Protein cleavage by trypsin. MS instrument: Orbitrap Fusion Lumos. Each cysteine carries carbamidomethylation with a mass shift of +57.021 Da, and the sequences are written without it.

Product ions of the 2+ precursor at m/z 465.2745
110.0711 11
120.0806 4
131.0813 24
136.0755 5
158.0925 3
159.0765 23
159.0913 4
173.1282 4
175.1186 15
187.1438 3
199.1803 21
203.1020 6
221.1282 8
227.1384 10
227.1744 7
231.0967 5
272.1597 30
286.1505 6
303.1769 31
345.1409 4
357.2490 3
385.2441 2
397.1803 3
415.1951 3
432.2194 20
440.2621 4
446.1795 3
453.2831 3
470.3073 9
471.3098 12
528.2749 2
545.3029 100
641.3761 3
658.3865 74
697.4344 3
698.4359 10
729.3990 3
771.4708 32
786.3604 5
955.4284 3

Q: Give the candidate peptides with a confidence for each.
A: {"SALIIEQR": "99%"}

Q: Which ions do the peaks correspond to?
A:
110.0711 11 ?
120.0806 4 ?
131.0813 24 a2
136.0755 5 ?
158.0925 3 y1-NH3
159.0765 23 b2
159.0913 4 ?
173.1282 4 ?
175.1186 15 y1
187.1438 3 ?
199.1803 21 internal LI-CO
203.1020 6 ?
221.1282 8 ?
227.1384 10 ?
227.1744 7 internal LI
231.0967 5 ?
272.1597 30 b3
286.1505 6 y2-NH3
303.1769 31 y2
345.1409 4 ?
357.2490 3 a4
385.2441 2 b4
397.1803 3 ?
415.1951 3 y3-NH3
432.2194 20 y3
440.2621 4 ?
446.1795 3 ?
453.2831 3 ?
470.3073 9 ?
471.3098 12 ?
528.2749 2 y4-NH3
545.3029 100 y4
641.3761 3 ?
658.3865 74 y5
697.4344 3 ?
698.4359 10 ?
729.3990 3 ?
771.4708 32 y6
786.3604 5 ?
955.4284 3 ?

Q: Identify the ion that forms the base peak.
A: The identity of the m/z 545.3029 peak is y4: the last 4 residues (IEQR), charge 1+.

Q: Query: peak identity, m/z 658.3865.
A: m/z 658.3865 represents y5, namely the last 5 residues (IIEQR), charge 1+.

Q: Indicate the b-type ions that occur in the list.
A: b2, b3 and b4.